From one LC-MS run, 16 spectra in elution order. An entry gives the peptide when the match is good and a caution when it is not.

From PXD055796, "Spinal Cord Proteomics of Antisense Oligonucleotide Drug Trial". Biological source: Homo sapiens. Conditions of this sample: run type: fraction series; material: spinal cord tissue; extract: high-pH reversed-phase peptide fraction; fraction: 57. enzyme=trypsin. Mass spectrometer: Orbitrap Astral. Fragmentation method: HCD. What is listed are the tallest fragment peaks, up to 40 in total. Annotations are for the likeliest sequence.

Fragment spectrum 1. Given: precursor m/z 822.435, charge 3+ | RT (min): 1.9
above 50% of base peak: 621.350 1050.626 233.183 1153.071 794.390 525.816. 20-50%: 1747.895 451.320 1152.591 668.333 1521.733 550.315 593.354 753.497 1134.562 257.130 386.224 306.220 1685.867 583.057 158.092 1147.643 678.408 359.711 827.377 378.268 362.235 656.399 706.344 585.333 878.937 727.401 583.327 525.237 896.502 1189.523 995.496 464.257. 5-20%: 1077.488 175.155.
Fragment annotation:
| m/z | ion |
|---|---|
| 1050.626 | y7 |
| 525.816 | y7++ |
| 583.327 | y8++ +D |
| 550.315 | b3 +(+304.21)-TSG |
| 621.350 | b4 +A |
| 158.092 | y1-NH3 |
| 1147.643 | y8-H2O |
| 378.268 | a1 |
| 593.354 | a4 |
First choice: (+304.21)-TSGAPPESNPGDVK(+304.21)GEGTR as its M+1 isotope 60%

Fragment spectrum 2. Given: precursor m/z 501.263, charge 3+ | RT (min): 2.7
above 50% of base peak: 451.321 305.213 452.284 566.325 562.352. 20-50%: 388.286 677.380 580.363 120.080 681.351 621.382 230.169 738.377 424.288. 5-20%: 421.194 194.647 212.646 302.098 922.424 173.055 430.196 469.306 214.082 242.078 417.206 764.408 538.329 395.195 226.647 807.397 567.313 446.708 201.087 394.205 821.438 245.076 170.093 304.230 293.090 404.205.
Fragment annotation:
| m/z | ion |
|---|---|
| 451.321 | y1 +K(+304.21) |
| 580.363 | y2 +E |
| 677.380 | y3 +D(-18.01) |
| 764.408 | y4 +S |
| 821.438 | y5 +G |
| 452.284 | b1 +(+304.21)-F |
| 566.325 | b2 +N |
| 681.351 | b3 +D |
| 738.377 | b4 +G |
| 922.424 | b6 +SD(-18.01) |
| 562.352 | y2-H2O |
| 807.397 | b5-H2O |
| 424.288 | a1 |
| 538.329 | a2 |
| 173.055 | int. DG |
| 242.078 | int. GSD(-18.01) |
| 120.080 | imm. F |
| 305.213 | whole tag |
First choice: (+304.21)-FNDGSD(-18.01)EK(+304.21) 60%; or (+304.21)-FNDGS(-18.01)DEK(+304.21) 20%; or (+304.21)-FNDGSDE(-18.01)K(+304.21) 10%
Same sequence; the site is what is uncertain.
Protein match: ATP synthase F(1) complex subunit alpha, mitochondrial (ATP5F1A, P25705)

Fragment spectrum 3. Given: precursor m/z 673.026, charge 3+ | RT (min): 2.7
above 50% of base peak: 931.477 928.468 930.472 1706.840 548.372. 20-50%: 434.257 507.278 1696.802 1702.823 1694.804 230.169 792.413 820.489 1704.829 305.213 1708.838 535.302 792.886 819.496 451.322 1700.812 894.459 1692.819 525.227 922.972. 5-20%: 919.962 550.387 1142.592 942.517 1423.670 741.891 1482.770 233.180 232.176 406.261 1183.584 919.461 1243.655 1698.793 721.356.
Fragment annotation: none
First choice: unassigned

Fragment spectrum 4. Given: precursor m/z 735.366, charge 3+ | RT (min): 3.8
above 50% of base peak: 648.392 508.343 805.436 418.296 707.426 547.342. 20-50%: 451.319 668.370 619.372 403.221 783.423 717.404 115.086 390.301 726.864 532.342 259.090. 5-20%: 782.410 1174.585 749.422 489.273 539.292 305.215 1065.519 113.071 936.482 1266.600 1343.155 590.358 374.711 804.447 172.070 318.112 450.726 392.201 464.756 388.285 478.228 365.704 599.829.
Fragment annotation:
| m/z | ion |
|---|---|
| 451.319 | y1 +K(+304.21) |
| 508.343 | y2 +G |
| 668.370 | y3 +C(+57.02) |
| 392.201 | y4++ +N(+0.98) |
| 418.296 | b1 +(+304.21)-L |
| 532.342 | b2 +N |
| 619.372 | b3 +S |
| 805.436 | b5 +EG |
| 936.482 | b6 +M |
| 1065.519 | b7 +E |
| 390.301 | a1 |
| 259.090 | int. EE |
| 318.112 | int. EGM |
| 305.215 | whole tag |
First choice: (+304.21)-LNSEGMEEARN(+0.98)C(+57.02)GK(+304.21) 90%
Modifications: a TMTpro tag on the N-terminus, deamidation on N11, carbamidomethylation on C12 and a TMTpro tag on K14
Protein match: Bisphosphoglycerate mutase (BPGM, P07738)

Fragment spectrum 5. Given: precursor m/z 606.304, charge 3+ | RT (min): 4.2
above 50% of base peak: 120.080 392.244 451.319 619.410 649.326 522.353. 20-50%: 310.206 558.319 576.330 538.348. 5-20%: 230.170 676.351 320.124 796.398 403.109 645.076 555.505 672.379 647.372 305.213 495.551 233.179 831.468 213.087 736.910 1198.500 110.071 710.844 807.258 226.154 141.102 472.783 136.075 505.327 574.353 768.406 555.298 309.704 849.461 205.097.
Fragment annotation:
| m/z | ion |
|---|---|
| 451.319 | y1 +K(+304.21) |
| 522.353 | y2 +A |
| 619.410 | y3 +P |
| 310.206 | y3++ |
| 849.461 | y5 +DD |
| 392.244 | b1 +(+304.21)-S |
| 649.326 | b3 +PC(+57.02) |
| 796.398 | b4 +F |
| 1198.500 | b8 |
| 505.327 | y2-NH3 |
| 205.097 | int. FG |
| 213.087 | int. DP |
| 320.124 | int. FGD |
| 403.109 | int. GDDD |
| 120.080 | imm. F |
| 305.213 | whole tag |
First choice: (+304.21)-SPC(+57.02)FGDDDPAK(+304.21) 99%
Modifications: a TMTpro tag on the N-terminus, carbamidomethylation on C3 and a TMTpro tag on K11
Protein match: Secernin-1 (SCRN1, Q12765)

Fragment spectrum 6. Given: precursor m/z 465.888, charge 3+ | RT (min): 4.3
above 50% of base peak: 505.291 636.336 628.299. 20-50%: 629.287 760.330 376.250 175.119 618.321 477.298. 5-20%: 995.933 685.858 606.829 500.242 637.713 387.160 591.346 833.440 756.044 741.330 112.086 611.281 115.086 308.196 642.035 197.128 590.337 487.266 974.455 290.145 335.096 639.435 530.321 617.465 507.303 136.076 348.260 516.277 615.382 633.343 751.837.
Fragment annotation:
| m/z | ion |
|---|---|
| 175.119 | y1 +R |
| 290.145 | y2 +D |
| 387.160 | y3 +N(-17.03) |
| 500.242 | y4 +L |
| 629.287 | y5 +E |
| 760.330 | y6 +M |
| 376.250 | b1 +(+304.21)-A |
| 505.291 | b2 +E |
| 636.336 | b3 +M |
| 611.281 | y5-H2O |
| 618.321 | b3-H2O |
| 348.260 | a1 |
| 477.298 | a2 |
| 112.086 | imm. R-NH3 |
First choice: (+304.21)-AEMMELN(-17.03)DR 75%

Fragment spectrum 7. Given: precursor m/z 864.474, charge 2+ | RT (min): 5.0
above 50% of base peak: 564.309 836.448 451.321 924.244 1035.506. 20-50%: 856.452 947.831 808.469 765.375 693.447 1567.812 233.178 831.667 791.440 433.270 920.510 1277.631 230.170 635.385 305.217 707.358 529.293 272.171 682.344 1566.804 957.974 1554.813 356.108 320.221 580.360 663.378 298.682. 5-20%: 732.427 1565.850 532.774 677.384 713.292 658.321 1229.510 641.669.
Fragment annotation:
| m/z | ion |
|---|---|
| 451.321 | y1 +K(+304.21) |
| 580.360 | y2 +E |
| 693.447 | y3 +L |
| 808.469 | y4 +D |
| 433.270 | b1 +(+304.21)-Q |
| 564.309 | b2 +M |
| 663.378 | b3 +V |
| 791.440 | b4 +Q |
| 1035.506 | b6 +ED |
| 1277.631 | b8 +LE |
| 635.385 | a3 |
First choice: (+304.21)-QMVQEDLEK(+304.21) 99%
Modifications: a TMTpro tag on the N-terminus and a TMTpro tag on K9
Protein match: Moesin (MSN, P26038)

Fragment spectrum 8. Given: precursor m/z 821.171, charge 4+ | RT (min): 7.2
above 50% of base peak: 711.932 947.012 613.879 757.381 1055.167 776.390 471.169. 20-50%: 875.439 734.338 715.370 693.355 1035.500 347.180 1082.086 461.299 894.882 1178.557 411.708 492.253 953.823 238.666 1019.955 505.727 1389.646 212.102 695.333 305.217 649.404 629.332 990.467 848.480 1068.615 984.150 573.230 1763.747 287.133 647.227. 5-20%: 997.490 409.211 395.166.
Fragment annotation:
| m/z | ion |
|---|---|
| 776.390 | y6 |
| 875.439 | y7 +V |
| 990.467 | y8 +D |
| 1178.557 | y10 +ST |
| 1389.646 | y12 +PN |
| 695.333 | y12++ |
| 613.879 | b5++ |
| 711.932 | b7++ +PV |
| 947.012 | b11++ |
| 287.133 | y2-NH3 |
| 629.332 | y5-H2O |
| 1019.955 | y18-NH3++ |
| 471.169 | int. PDEE |
First choice: (+304.21)-PTQYK(+304.21)PVPDEEPNSTDVEETLER 90%
Modifications: a TMTpro tag on the N-terminus and a TMTpro tag on K5
Protein match: Tropomodulin-1 (TMOD1, P28289)

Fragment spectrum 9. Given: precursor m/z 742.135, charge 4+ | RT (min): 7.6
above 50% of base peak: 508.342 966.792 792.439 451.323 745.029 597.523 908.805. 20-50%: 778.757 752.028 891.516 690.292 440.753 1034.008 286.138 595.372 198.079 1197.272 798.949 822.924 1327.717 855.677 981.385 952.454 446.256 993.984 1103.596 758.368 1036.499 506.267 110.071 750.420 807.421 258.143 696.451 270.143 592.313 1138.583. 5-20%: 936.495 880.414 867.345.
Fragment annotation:
| m/z | ion |
|---|---|
| 451.323 | y1 +K(+304.21) |
| 508.342 | y2 +G |
| 595.372 | y3 +S |
| 440.753 | y6++ +PST |
| 792.439 | b5 |
| 891.516 | b6 +V |
| 807.421 | b12++ |
| 286.138 | int. TPS |
| 110.071 | imm. H |
First choice: (+304.21)-TLTDGVLDIN(+0.98)HEQENTPSTSGK(+304.21) 75%; or (+304.21)-TLTDGVLDINHEQEN(+0.98)TPSTSGK(+304.21) 5%
Protein match: Liprin-alpha-1 (PPFIA1, Q13136)

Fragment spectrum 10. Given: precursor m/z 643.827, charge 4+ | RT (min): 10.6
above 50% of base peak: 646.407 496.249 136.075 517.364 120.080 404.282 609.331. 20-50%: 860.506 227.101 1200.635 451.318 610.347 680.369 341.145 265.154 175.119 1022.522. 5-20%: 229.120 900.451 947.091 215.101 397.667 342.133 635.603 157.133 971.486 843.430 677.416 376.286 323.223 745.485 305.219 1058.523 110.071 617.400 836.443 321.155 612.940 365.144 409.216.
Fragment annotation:
| m/z | ion |
|---|---|
| 175.119 | y1 +R |
| 409.216 | y3 +AY |
| 496.249 | y4 +S |
| 609.331 | y5 +I |
| 680.369 | y6 +A |
| 843.430 | y7 +Y |
| 900.451 | y8 +G |
| 971.486 | y9 +A |
| 1058.523 | y10 +S |
| 404.282 | b1 +(+304.21)-V |
| 517.364 | b2 +L |
| 646.407 | b3 +E |
| 860.506 | b5 +VD |
| 1200.635 | b8 +PEN |
| 321.155 | y2-NH3 |
| 376.286 | a1 |
| 215.101 | int. VD |
| 227.101 | int. PE |
| 341.145 | int. PEN |
| 136.075 | imm. Y |
First choice: (+304.21)-VLEVDPENPESSAGYAISAYR as its M+1 isotope 99%
Modifications: a TMTpro tag on the N-terminus
Protein match: Antiviral innate immune response effector IFIT1 (IFIT1, P09914)

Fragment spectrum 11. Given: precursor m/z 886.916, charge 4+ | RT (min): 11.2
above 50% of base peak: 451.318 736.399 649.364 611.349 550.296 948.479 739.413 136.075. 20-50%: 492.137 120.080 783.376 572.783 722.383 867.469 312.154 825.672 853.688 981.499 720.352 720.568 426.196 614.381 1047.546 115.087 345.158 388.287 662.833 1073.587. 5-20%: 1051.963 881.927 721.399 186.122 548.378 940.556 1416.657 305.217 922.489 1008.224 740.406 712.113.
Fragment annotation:
| m/z | ion |
|---|---|
| 451.318 | y1 +K(+304.21) |
| 611.349 | y2 +C(+57.02) |
| 739.413 | y3 +Q |
| 867.469 | y5 +GA |
| 550.296 | b2 +(+304.21)-MN |
| 649.364 | b3 +V |
| 736.399 | b4 +S |
| 948.479 | b6 +PD |
| 1047.546 | b7 +V |
| 721.399 | y3-H2O |
| 722.383 | y3-NH3 |
| 881.927 | p-H2O++++ |
| 312.154 | int. PDV |
| 426.196 | int. PDVN |
| 492.137 | int. C(+57.02)TDD |
| 120.080 | imm. F |
| 136.075 | imm. Y |
| 305.217 | whole tag |
First choice: (+304.21)-MNVSPDVNYEELARC(+57.02)TDDFN(+0.98)GAQC(+57.02)K(+304.21) as its M+2 isotope 70%; or (+304.21)-MNVSPDVN(+0.98)YEELARC(+57.02)TDDFNGAQC(+57.02)K(+304.21) as its M+2 isotope 15%
Protein match: 26S proteasome regulatory subunit 6A (PSMC3, P17980)

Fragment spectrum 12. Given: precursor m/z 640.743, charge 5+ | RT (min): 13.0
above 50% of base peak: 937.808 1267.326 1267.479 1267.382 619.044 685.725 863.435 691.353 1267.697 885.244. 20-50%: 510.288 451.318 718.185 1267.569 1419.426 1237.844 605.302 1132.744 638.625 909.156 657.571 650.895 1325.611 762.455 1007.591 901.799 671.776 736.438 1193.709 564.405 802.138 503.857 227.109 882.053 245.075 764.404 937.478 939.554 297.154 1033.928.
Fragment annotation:
| m/z | ion |
|---|---|
| 939.554 | y8 |
| 691.353 | b3 +(+304.21)-EQE |
First choice: (+304.21)-EQEPAQLN(+0.98)GAAEPGAGPPQLPEALLLQR 55%

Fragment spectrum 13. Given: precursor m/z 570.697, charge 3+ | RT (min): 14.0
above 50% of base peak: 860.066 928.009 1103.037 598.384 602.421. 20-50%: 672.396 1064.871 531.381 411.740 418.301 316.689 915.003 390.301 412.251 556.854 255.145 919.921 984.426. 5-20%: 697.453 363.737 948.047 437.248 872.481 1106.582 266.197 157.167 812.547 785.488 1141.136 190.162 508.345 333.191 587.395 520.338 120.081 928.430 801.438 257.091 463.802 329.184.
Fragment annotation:
| m/z | ion |
|---|---|
| 598.384 | y2 +FK(+304.21) |
| 697.453 | y3 +V |
| 418.301 | b1 +(+304.21)-L |
| 531.381 | b2 +L |
| 602.421 | b3 +A |
| 812.547 | b5 +PL |
| 390.301 | a1 |
| 120.081 | imm. F |
First choice: (+304.21)-LLAPLNSVFK(+304.21) 99%
Modifications: a TMTpro tag on the N-terminus and a TMTpro tag on K10
Protein match: Transforming growth factor-beta-induced protein ig-h3 (TGFBI, Q15582)

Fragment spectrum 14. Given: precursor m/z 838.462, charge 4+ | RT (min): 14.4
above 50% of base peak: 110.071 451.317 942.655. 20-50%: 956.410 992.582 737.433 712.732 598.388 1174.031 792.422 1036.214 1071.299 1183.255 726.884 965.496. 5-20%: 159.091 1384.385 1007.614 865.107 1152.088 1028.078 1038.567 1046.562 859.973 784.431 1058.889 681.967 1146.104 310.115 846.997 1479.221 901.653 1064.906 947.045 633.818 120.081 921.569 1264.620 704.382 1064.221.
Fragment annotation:
| m/z | ion |
|---|---|
| 451.317 | y1 +K(+304.21) |
| 598.388 | y2 +F |
| 737.433 | b3 +(+304.21)-FWV |
| 921.569 | b5 +LA |
| 992.582 | b6 +A |
| 784.431 | b11++ |
| 1007.614 | y7-CH4SO |
| 310.115 | int. GHD |
| 110.071 | imm. H |
| 120.081 | imm. F |
| 159.091 | imm. W |
First choice: (+304.21)-FWVLAAHPNLNLFAAGHDGGM(+15.99)IVFK(+304.21) as its M+1 isotope 40%

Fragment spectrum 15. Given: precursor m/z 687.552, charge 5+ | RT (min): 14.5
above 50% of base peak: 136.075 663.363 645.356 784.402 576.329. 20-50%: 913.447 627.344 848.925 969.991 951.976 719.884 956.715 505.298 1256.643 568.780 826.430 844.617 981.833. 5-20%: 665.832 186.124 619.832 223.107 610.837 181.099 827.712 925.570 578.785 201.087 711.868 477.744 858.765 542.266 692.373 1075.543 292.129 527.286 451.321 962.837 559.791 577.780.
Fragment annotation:
| m/z | ion |
|---|---|
| 527.286 | y6++ |
| 627.344 | y8++ +SL |
| 719.884 | y10++ +GQ |
| 784.402 | y11++ +E |
| 848.925 | y12++ +E |
| 913.447 | y13++ +E |
| 969.991 | y14++ +L |
| 505.298 | b2 +(+304.21)-EA |
| 576.329 | b3 +A |
| 663.363 | b4 +S |
| 826.430 | b5 +Y |
| 645.356 | b4-H2O |
| 201.087 | int. EA |
| 292.129 | int. YQ |
| 136.075 | imm. Y |
First choice: (+304.21)-EAASYQEALARLEEEGQSLK(+304.21)DEMAR as its M+1 isotope 75%; or (+304.21)-EAASYQ(+0.98)EALARLEEEGQSLK(+304.21)DEMAR 15%
A deamidated peptide is hard to tell from a heavier isotope of the unmodified one.
Protein match: Glial fibrillary acidic protein (GFAP, P14136)

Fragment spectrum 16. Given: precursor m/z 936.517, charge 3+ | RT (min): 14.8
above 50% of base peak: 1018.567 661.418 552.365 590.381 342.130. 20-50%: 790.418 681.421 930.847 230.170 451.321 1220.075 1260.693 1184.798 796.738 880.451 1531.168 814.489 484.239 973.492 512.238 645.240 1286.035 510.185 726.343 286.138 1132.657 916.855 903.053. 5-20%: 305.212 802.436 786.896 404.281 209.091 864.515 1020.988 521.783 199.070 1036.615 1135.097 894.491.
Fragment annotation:
| m/z | ion |
|---|---|
| 451.321 | y1 +K(+304.21) |
| 552.365 | y2 +T |
| 1036.615 | y6 |
| 404.281 | b1 +(+304.21)-V |
| 590.381 | b3 +SV |
| 661.418 | b4 +A |
| 1018.567 | b7 +IED |
| 1260.693 | b9 +LE |
| 930.847 | p-NH3+++ |
| 286.138 | int. N(+0.98)GI |
| 342.130 | int. PEN(+0.98) |
| 305.212 | whole tag |
First choice: (+304.21)-VSVAIEDLEPEN(+0.98)GILELETK(+304.21) 90%
Modifications: a TMTpro tag on the N-terminus, deamidation on N12 and a TMTpro tag on K20
Protein match: A-kinase anchor protein 12 (AKAP12, Q02952)